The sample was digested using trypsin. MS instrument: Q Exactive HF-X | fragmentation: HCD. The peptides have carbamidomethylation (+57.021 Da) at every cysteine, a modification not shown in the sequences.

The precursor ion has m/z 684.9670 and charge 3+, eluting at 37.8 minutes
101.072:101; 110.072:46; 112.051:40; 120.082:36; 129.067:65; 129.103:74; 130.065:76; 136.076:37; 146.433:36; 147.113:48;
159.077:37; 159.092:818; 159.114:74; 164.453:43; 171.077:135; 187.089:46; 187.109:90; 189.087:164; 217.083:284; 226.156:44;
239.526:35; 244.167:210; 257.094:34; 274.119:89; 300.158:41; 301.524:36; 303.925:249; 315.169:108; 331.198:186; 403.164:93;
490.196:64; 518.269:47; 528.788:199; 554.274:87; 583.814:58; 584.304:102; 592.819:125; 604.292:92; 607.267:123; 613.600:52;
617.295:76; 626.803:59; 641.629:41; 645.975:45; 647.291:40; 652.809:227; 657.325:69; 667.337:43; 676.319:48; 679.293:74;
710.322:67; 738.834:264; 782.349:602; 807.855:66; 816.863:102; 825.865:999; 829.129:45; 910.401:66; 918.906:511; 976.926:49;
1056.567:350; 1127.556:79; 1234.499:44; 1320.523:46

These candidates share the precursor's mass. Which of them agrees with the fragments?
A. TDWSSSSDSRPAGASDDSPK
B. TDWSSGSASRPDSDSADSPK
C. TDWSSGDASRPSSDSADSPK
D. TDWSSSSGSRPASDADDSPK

Answer: C

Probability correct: 99%
Assignments:
m/z 129.103: y1-H2O
m/z 147.113: y1
m/z 159.077: int(AS)
m/z 159.092: Imm-W
m/z 189.087: a2
m/z 217.083: b2
m/z 226.156: y2-H2O
m/z 244.167: y2
m/z 274.119: int(WS)
m/z 331.198: y3
m/z 403.164: b3
m/z 490.196: b4
m/z 604.292: y6
m/z 617.295: y12^2+
m/z 652.809: y13^2+
m/z 679.293: prec-NH3^3+
m/z 710.322: y14^2+
m/z 738.834: y15^2+
m/z 782.349: y16^2+
m/z 816.863: y17-H2O^2+
m/z 825.865: y17^2+
m/z 910.401: y18-NH3^2+
m/z 918.906: y18^2+